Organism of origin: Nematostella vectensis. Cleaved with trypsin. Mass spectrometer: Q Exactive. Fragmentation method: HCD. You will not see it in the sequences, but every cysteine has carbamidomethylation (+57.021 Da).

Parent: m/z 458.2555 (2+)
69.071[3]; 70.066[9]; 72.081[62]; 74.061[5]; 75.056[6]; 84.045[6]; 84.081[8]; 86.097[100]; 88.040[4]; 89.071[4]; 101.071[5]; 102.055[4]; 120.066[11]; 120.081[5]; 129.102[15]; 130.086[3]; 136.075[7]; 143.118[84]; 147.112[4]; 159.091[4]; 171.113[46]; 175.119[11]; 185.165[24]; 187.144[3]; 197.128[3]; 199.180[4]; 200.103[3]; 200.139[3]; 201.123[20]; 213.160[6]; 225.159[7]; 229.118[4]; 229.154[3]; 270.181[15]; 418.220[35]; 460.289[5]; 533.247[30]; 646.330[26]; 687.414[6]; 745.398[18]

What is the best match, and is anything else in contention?
GIVIDGWR
Probability correct: 99%
Other contenders: none found

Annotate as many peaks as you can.
72.081 -> imm(V), 86.097 -> imm(L/I), 88.040 -> imm(D), 143.118 -> a2, 159.091 -> imm(W), 171.113 -> b2, 175.119 -> y1, 185.165 -> int. IV-CO, 201.123 -> int. ID-CO, 213.160 -> int. IV, 229.118 -> int. ID, 270.181 -> b3, 418.220 -> y3, 533.247 -> y4, 646.330 -> y5, 745.398 -> y6